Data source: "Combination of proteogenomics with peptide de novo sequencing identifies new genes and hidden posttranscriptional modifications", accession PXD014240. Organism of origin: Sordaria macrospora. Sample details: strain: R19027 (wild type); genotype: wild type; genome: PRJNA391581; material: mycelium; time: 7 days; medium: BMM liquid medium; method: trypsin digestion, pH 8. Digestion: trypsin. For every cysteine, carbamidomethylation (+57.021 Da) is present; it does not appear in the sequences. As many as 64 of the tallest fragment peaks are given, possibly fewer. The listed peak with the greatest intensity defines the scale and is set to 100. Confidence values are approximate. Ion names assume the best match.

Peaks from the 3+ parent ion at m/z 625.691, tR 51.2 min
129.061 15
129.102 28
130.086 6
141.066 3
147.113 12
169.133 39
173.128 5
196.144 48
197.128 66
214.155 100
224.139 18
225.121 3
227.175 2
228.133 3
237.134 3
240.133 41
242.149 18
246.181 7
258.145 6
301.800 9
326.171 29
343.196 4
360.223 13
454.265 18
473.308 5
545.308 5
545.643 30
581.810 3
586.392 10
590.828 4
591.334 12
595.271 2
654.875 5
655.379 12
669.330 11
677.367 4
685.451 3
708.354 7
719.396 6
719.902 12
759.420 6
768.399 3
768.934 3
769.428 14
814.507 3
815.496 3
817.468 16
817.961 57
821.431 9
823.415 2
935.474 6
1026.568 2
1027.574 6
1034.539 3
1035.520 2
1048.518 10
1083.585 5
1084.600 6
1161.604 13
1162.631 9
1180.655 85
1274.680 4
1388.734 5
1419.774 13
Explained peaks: 147.113 y1 +K, 246.181 y2 +V, 360.223 y3 +N, 473.308 y4 +I, 586.392 y5 +L, 685.451 y6 +V, 814.507 y7 +E, 1026.568 y9 +PD, 1083.585 y10 +G, 1180.655 y11 +P, 590.828 y11^2, 654.875 y12^2 +K, 719.396 y13^2 +Q[+0.9840], 768.934 y14^2 +V, 817.468 y15^2 +P, 545.308 y15^3, 242.149 b2 +QI, 129.102 y1-18, 130.086 y1-17, 343.196 y3-17, 1162.631 y11-18, 1419.774 y13-18, 224.139 b2-18, 225.121 b2-17, 214.155 a2, 326.171 internal PVQ[+0.9840], 454.265 internal PVQ[+0.9840]K, 595.271 internal PGPDEV
Shortlist: {"QIPVQ[+0.9840]KPGPDEVLINVK": 0.99}
Chemical formula: C85H143N21O26
Calculated mass: 1874.0513 Da
Cleavages seen: 14 of 16
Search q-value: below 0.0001
Organism: Sordaria macrospora
Measured neutral mass: 1874.051 Da